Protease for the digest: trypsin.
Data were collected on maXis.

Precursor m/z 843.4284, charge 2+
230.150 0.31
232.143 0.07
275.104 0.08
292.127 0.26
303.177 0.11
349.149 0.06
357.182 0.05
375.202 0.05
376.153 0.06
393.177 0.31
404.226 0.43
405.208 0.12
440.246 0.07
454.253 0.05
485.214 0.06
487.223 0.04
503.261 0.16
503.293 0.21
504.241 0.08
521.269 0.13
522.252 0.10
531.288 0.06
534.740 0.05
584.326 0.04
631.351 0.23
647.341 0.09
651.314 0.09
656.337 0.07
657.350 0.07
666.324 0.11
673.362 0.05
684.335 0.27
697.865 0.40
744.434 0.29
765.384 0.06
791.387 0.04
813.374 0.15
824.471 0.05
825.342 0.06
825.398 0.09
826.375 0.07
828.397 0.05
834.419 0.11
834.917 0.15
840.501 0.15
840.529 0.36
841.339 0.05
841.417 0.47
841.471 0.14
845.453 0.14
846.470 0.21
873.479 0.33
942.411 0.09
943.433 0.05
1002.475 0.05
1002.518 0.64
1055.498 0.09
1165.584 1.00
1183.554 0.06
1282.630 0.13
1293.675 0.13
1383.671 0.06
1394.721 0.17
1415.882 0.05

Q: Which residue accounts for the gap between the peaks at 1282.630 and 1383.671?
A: Taking the difference yields 101.041, in agreement with threonine (T), residue mass 101.048.

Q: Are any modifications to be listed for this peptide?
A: No, nothing to report.

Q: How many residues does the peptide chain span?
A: It contains 14 residues.

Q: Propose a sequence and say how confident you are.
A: YQTKYEELQVTAGR (confidence 0.99)

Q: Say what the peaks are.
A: {"232.143": "y2", "303.177": "y3", "404.226": "y4", "503.293": "y5", "631.351": "y6", "744.434": "y7", "873.479": "y8", "1002.518": "y9", "1165.584": "y10", "1293.675": "y11", "647.341": "y11++", "1394.721": "y12", "697.865": "y12++", "292.127": "b2", "393.177": "b3", "521.269": "b4", "684.335": "b5", "813.374": "b6", "942.411": "b7", "1055.498": "b8", "1183.554": "b9", "1282.630": "b10", "1383.671": "b11", "275.104": "b2-NH3", "376.153": "b3-NH3", "503.261": "b4-H2O", "504.241": "b4-NH3", "666.324": "b5-H2O", "656.337": "a5", "834.419": "prec-H2O++", "834.917": "prec-NH3++", "230.150": "internal TK", "522.252": "internal TKYE"}

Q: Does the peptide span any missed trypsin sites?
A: The peptide has 1, after K4.

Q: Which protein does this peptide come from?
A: Keratin, type II cytoskeletal 6A (KRT6A, P02538, Homo sapiens), residues 356 to 369.